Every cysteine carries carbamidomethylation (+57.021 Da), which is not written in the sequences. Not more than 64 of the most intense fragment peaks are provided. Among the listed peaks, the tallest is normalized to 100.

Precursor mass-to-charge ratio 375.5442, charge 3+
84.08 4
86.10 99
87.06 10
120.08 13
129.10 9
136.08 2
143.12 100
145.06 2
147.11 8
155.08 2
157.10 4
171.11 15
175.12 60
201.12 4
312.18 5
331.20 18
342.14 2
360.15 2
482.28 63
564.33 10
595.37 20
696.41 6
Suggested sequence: GLSGNTIGLHR, 99%
Calculated mass: 1123.6098 Da | Intensity explained: 84% | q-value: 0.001 | Protein's organism: Pseudomonas putida | Measured neutral mass: 1123.611 Da | Residues the ladder does not order: G1-L2, S3-N5, G8-L9
Interpreted peaks: a2 at 143.12 | Imm-L/I at 86.10 | y4 at 482.28 | y1 at 175.12 | y5 at 595.37 | b2 at 171.11 | Imm-N at 87.06 | y6 at 696.41 | y2 at 312.18 | LS internal at 201.12 | SG internal at 145.06 | SGNT internal at 360.15

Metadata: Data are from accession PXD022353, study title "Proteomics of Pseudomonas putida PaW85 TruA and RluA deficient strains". The biological source of the sample is Pseudomonas putida KT2440. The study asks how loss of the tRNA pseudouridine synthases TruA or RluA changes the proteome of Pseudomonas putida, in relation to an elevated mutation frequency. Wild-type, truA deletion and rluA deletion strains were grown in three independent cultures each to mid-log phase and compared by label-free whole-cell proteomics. Sample details: strain: PaW85 (KT2440 isogenic); material: whole cells; genotype: rluA deletion; medium: M9 glucose + casamino acids; time: mid-log phase. Digest: trypsin. MS/MS acquired on LTQ Orbitrap XL.